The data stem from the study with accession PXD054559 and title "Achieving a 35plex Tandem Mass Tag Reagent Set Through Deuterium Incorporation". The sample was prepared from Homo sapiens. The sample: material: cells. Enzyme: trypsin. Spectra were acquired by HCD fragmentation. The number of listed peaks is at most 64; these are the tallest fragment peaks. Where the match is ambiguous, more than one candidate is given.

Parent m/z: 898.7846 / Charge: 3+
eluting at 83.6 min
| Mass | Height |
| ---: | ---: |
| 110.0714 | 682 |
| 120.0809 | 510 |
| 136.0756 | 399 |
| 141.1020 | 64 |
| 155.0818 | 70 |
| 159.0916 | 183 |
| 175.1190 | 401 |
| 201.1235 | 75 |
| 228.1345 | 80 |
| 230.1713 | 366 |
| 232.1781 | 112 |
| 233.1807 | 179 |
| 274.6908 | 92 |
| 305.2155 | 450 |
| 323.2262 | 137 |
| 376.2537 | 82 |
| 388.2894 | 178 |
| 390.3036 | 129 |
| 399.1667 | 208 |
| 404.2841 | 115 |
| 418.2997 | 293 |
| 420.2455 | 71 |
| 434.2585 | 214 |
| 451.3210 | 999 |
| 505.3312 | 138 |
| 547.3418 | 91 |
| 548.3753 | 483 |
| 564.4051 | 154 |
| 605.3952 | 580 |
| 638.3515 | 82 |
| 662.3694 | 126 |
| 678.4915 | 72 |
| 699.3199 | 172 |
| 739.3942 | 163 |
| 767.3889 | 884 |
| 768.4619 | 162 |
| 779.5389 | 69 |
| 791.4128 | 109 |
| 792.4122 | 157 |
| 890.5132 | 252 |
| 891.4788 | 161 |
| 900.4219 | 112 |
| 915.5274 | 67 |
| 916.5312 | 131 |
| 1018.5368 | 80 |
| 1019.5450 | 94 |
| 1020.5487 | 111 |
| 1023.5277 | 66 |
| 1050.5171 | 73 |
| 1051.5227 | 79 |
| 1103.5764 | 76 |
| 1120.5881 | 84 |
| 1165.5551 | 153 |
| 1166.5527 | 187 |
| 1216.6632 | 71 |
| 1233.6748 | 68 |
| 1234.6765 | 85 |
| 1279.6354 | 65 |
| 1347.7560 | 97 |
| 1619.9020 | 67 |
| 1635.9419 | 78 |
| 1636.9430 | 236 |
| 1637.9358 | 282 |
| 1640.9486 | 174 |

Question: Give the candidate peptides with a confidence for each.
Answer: [TMTpro]-EFGEPWDLNSGDGAFYGPK[TMTpro] - 0.99

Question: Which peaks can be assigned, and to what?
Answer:
m/z 451.3210: y_1 +K[TMTpro]
m/z 548.3753: y_2 +P
m/z 274.6908: y_2^2+
m/z 605.3952: y_3 +G
m/z 768.4619: y_4 +Y
m/z 915.5274: y_5 +F
m/z 434.2585: b_1 +[TMTpro]-E
m/z 638.3515: b_3 +FG
m/z 767.3889: b_4 +E
m/z 1050.5171: b_6 +PW
m/z 1165.5551: b_7 +D
m/z 739.3942: a_4
m/z 399.1667: PWD internal
m/z 120.0809: imm. F
m/z 136.0756: imm. Y
m/z 159.0916: imm. W
m/z 305.2155: cleaved tag
m/z 1051.5227: b_6 13C
m/z 1166.5527: b_7 13C

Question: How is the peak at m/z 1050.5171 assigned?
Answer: The ion b_6 accounts for m/z 1050.5171: the first 6 residues (EFGEPW), charge 1+.

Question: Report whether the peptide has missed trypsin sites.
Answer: None present.

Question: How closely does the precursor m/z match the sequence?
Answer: With a calculated m/z of 898.7826, the error comes to +2.3 ppm.